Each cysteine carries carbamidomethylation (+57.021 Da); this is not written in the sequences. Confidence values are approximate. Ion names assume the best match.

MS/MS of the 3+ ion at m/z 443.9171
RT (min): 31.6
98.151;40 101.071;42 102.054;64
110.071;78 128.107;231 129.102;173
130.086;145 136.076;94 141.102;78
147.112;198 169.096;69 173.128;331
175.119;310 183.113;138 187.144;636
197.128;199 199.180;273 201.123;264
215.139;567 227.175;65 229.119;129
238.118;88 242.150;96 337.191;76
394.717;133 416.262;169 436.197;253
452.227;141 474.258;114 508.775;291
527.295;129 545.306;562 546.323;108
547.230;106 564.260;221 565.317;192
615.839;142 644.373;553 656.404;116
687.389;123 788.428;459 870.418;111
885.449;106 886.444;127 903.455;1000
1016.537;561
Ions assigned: 147.112 [y1], 474.258 [y4], 687.389 [y6], 788.428 [y7], 394.717 [y7²⁺], 903.455 [y8], 452.227 [y8²⁺], 1016.537 [y9], 508.775 [y9²⁺], 565.317 [y10²⁺], 615.839 [y11²⁺], 201.123 [b2], 129.102 [y1-H2O], 130.086 [y1-NH3], 229.119 [y4-NH3²⁺], 885.449 [y8-H2O], 183.113 [b2-H2O], 173.128 [a2], 187.144 [internal-TL-CO], 197.128 [internal-TL-H2O], 199.180 [internal-LL-CO], 215.139 [internal-TL], 227.175 [internal-LL], 102.054 [imm(E)]
Peptide call: VTLLDTGRPTEK, very strong, 99%
Elemental formula: C57H100N16O20
Monoisotopic mass: 1328.7300 Da
Mass error: -0.4 ppm
Explained intensity: 64%
Bond coverage: 8 of 11
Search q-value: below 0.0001
Measured neutral mass: 1328.729 Da
Order not fixed by the main ion series: G7-R8, P9-E11

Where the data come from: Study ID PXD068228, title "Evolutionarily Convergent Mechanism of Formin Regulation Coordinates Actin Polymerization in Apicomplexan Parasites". Material from Toxoplasma gondii ME49 was analysed. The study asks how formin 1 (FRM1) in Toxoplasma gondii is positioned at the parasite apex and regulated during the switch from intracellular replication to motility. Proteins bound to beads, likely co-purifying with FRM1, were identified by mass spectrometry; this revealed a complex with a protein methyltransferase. Sample conditions: strain: ME49; extract: in-gel tryptic digest. Protein cleavage by trypsin. Which instrument? Orbitrap Eclipse.